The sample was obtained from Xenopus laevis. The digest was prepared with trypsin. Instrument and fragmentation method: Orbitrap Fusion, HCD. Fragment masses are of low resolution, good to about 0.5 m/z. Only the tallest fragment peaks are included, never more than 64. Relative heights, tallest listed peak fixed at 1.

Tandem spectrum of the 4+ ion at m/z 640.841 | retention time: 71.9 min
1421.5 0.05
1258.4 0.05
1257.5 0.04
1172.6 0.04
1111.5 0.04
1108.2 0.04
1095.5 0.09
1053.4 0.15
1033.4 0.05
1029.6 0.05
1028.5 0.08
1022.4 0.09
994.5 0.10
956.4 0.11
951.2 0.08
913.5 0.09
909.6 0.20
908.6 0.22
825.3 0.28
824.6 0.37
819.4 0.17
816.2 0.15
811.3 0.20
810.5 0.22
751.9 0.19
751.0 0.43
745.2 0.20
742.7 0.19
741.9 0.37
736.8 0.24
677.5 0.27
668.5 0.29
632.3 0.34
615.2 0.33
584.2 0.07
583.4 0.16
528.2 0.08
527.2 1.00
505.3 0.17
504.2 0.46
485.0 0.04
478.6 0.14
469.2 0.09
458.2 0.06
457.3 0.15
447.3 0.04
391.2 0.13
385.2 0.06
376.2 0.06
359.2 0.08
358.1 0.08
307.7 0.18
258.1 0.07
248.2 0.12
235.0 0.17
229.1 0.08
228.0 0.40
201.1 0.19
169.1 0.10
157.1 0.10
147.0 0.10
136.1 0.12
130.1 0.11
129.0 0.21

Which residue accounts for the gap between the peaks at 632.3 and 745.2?
That is a gap of 112.9, so it matches leucine or isoleucine (L/I) (residue mass 113.1).

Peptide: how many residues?
23 residues in total.

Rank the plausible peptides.
1) INYPKPALMHSTFFPALQGAQTK (confident)

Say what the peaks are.
mz,ion
504.2,y(5)
751.0,b(13)++
228.0,b(2)
824.6,b(14)++
741.9,b(13)-H2O++
632.3,y(6)
615.2,y(6)-NH3
668.5,b(12)-H2O++
677.5,b(12)++
908.6,b(16)++
129.0,y(1)-H2O
745.2,y(7)
505.3,y(5) iso1
583.4,b(10)++
816.2,y(8)
457.3,y(9)++
391.2,b(3)
248.2,y(2)
136.1,imm(Y)
147.0,y(1)
913.5,y(9)
359.2,y(3)-NH3
1028.5,b(9)
358.1,y(3)-H2O
376.2,y(3)
1029.6,b(9) iso1
447.3,y(4)

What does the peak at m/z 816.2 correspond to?
The peak at m/z 816.2 is the ion y(8), which here means the last 8 residues (ALQGAQTK), charge 1+.

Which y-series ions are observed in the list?
y1, y2, y3, y4, y5, y6, y7, y8 and y9.

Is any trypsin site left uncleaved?
None.

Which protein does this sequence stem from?
Tryptophan--tRNA ligase, cytoplasmic (wars1.L, A0A974H8B5), residues 332 to 354; it is shared, with other genes numbering 2.